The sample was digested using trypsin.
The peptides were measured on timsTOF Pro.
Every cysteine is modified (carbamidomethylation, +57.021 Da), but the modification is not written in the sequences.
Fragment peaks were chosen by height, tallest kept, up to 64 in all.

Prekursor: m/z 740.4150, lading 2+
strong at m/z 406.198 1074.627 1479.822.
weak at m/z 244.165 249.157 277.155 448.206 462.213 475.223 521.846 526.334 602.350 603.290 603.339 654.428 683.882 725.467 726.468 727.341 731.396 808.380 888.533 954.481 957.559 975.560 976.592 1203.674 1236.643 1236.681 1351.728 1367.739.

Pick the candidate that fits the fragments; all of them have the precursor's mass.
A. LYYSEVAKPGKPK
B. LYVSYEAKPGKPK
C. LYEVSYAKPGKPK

LYEVSYAKPGKPK, option C. Matches among the b and y ions: 10 for A, 10 for B and 14 for C.

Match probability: 0.99
Annotation:
m/z 244.17: y2
m/z 526.33: y5
m/z 654.43: y6
m/z 725.47: y7
m/z 888.53: y8
m/z 975.56: y9
m/z 1074.63: y10
m/z 1203.67: y11
m/z 602.35: y11^2
m/z 683.88: y12^2
m/z 277.16: b2
m/z 406.20: b3
m/z 954.48: b8
m/z 1236.68: b11
m/z 957.56: y9-H2O
m/z 808.38: b7-H2O
m/z 249.16: a2
m/z 731.40: p-H2O^2
m/z 1479.82: p